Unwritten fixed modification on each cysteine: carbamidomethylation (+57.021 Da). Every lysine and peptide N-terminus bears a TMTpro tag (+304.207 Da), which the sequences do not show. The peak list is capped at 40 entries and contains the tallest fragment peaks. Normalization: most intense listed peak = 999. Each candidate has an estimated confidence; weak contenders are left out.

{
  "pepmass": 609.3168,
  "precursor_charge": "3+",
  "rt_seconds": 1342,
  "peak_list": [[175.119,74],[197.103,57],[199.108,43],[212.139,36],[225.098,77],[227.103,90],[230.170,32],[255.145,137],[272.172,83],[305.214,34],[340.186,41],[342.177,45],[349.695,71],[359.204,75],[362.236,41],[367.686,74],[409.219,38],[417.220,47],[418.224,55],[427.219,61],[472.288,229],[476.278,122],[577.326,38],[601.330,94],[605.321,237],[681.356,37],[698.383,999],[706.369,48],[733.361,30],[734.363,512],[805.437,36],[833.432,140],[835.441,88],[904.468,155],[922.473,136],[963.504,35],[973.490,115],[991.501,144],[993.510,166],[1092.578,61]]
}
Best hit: GNEEVASHPELSPR - very strong, 99%
Mods: only the fixed ones; Calculated mass: 1824.9291 Da; Intensity explained: 95%; Bond coverage: 13 of 13; Neutral mass: 1824.929 Da; Stretches of unproven order: none
Assigned peaks: 698.38 -> y6+, 734.36 -> b4+, 605.32 -> b3+, 472.29 -> y4+, 993.51 -> y9+, 904.47 -> b6+, 991.50 -> b7+, 833.43 -> b5+, 255.15 -> y2-NH3+, 922.47 -> y8+, 476.28 -> b2+, 973.49 -> b7-H2O+, 601.33 -> y5+, 227.10 -> internal PE, 835.44 -> y7+, 272.17 -> y2+, 225.10 -> internal SH, 359.20 -> y3+, 175.12 -> y1+, 349.70 -> y6++, 427.22 -> internal PELS, 1092.58 -> y10+, 197.10 -> internal SH-CO, 418.22 -> y7++, 706.37 -> a4+, 342.18 -> y3-NH3+, 199.11 -> internal PE-CO, 340.19 -> internal PEL, 362.24 -> b1+, 409.22 -> y7-H2O++, 577.33 -> a3+, 681.36 -> y6-NH3+, 805.44 -> a5+, 963.50 -> a7+, 305.21 -> whole tag

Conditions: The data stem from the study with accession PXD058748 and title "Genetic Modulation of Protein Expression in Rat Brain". Species of origin: Rattus norvegicus. Sample conditions: material: whole brain. The digesting enzyme was trypsin. Precursors were fragmented using HCD; instrument: Orbitrap Fusion.